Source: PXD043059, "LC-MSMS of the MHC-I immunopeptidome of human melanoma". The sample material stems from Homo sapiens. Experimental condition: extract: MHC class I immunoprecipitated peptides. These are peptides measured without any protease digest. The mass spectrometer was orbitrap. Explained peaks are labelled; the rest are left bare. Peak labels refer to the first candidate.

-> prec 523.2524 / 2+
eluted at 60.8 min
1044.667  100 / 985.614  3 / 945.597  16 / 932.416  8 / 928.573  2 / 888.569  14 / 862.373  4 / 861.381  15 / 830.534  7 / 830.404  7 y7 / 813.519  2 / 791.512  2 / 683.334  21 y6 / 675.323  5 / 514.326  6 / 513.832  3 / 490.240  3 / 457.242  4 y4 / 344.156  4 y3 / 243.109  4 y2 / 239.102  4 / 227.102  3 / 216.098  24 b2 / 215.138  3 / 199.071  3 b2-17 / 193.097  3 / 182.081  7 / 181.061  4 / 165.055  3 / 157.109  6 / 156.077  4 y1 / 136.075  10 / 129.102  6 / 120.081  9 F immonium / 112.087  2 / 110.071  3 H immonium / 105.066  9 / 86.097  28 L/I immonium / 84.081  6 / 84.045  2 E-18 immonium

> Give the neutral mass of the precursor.
Computed: 1044.490 Da. Method: (m/z − 1.00728) × 2.

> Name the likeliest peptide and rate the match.
SQFPELTSH (prob. 0.99)

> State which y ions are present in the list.
y1, y2, y3, y4, y6 and y7.

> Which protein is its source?
AP-4 complex accessory subunit RUSC2 (RUSC2, Q8N2Y8), residues 1093 to 1101.